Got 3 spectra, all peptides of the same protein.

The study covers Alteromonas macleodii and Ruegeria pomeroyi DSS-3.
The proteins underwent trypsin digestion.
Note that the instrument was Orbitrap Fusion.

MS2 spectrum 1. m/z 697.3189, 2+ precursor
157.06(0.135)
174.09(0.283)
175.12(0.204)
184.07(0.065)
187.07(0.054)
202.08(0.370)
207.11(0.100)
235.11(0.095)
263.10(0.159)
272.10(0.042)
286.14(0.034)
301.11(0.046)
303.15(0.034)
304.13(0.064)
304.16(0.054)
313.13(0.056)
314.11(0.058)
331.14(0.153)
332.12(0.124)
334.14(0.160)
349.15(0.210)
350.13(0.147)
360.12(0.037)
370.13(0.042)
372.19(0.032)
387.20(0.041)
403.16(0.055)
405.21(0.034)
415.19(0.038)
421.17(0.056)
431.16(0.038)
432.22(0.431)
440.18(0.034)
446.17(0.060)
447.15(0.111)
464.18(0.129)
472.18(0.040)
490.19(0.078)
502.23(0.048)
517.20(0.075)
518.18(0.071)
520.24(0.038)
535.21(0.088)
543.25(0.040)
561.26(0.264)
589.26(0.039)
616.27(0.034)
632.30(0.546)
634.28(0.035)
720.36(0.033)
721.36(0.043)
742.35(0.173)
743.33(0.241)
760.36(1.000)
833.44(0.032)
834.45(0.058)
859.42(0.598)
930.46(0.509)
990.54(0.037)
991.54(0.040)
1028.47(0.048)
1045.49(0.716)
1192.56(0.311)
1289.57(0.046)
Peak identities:
mz,ion
174.09,a2
175.12,y1
184.07,b2-H2O
187.07,internal DA
202.08,b2
207.11,internal SF-CO
235.11,internal SF
263.10,internal FD
286.14,internal DAV
304.16,y2
331.14,b3-H2O
332.12,b3-NH3
334.14,internal FDA
349.15,b3
350.13,internal SFD
415.19,y4-NH3
421.17,internal SFDA
432.22,y4
446.17,b4-H2O
447.15,b4-NH3
464.18,b4
517.20,b5-H2O
518.18,b5-NH3
535.21,b5
543.25,y5-H2O
561.26,y5
616.27,b6-H2O
632.30,y6
634.28,b6
742.35,y7-H2O
743.33,y7-NH3
760.36,y7
859.42,y8
930.46,y9
1028.47,y10-NH3
1045.49,y10
1192.56,y11
Suggested sequence: NSFDAVQAEGAER
Confidence: confident, 99%
Lower-ranked matches: n/a

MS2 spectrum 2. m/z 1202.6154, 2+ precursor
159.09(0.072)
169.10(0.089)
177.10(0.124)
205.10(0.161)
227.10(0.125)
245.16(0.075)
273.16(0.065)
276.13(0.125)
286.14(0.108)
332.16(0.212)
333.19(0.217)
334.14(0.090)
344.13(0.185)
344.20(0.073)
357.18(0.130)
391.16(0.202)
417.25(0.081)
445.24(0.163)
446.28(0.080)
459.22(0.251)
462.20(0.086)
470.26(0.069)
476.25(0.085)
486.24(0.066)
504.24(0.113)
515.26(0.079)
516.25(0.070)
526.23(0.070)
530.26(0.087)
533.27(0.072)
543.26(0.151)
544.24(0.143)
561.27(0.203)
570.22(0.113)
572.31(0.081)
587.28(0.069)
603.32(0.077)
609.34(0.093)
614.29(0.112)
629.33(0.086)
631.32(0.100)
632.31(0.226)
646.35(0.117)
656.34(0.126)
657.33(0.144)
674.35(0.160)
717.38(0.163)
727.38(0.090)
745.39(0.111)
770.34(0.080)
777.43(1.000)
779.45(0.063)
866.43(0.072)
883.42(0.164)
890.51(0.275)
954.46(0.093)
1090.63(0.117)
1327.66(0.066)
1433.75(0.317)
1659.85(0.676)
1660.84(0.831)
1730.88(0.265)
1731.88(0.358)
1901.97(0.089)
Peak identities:
mz,ion
159.09,imm W
169.10,internal AP
177.10,a2
205.10,b2
227.10,internal PE
276.13,b3
286.14,internal DLG
332.16,internal PAY
333.19,y2
334.14,internal FAD
344.13,internal PMD
357.18,internal ADLG
391.16,b4
445.24,internal LPAY
446.28,y3
476.25,a5
486.24,b5-H2O
504.24,b5
533.27,a6
543.26,b6-H2O
544.24,internal PMDTV
561.27,b6
570.22,internal PEPMD
609.34,y4
631.32,internal PAYLW
646.35,a7
656.34,b7-H2O
657.33,internal PMDTVL
674.35,b7
717.38,y12²⁺
727.38,b8-H2O
745.39,b8
777.43,y6
890.51,y7
1090.63,y9
1433.75,y12
1659.85,y14
1660.84,y14+i
1730.88,y15
1731.88,y15+i
Suggested sequence: GFADLGIAPEPMDTVLPAYLWK
Confidence: confident, 99%
Lower-ranked matches: n/a

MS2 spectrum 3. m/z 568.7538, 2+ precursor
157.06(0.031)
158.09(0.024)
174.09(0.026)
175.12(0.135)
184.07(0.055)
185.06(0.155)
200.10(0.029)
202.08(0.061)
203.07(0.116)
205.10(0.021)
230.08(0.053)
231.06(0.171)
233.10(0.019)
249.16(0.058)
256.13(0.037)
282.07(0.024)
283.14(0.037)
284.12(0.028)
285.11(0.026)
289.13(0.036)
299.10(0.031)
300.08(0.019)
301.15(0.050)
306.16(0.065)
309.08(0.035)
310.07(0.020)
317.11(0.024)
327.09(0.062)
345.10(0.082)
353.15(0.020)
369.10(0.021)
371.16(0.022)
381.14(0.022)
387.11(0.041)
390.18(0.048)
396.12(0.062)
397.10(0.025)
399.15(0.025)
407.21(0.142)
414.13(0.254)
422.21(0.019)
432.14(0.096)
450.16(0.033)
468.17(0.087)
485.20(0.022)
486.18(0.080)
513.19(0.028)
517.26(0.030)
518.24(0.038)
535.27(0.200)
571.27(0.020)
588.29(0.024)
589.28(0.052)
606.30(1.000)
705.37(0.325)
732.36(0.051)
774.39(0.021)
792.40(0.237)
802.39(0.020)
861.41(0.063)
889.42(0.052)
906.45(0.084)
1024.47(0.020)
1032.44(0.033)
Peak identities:
mz,ion
158.09,y1-NH3
174.09,internal NS-CO
175.12,y1
184.07,internal NS-H2O
200.10,internal AQ
202.08,internal NS
203.07,a2
205.10,internal TM-CO
230.08,internal DN
231.06,b2
233.10,internal TM
283.14,internal NSV-H2O
289.13,y2-NH3
301.15,internal NSV
306.16,y2
317.11,a3
327.09,b3-H2O
345.10,b3
390.18,y3-NH3
407.21,y3
414.13,b4-H2O
432.14,b4
513.19,b5-H2O
517.26,y4-H2O
518.24,y4-NH3
535.27,y4
588.29,y5-H2O
589.28,y5-NH3
606.30,y5
705.37,y6
774.39,y7-H2O
792.40,y7
889.42,y8-NH3
906.45,y8
Suggested sequence: DDNSVAQTMR
Confidence: confident, 99%
Lower-ranked matches: n/a

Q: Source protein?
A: NADH ubiquinone oxidoreductase, putative (SPO3772, Q5LLZ2, Ruegeria pomeroyi).

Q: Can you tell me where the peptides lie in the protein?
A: DDNSVAQTMR (60-69), NSFDAVQAEGAER (87-99), GFADLGIAPEPMDTVLPAYLWK (287-308).

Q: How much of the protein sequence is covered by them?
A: In residues: 45 of 327, or 14%.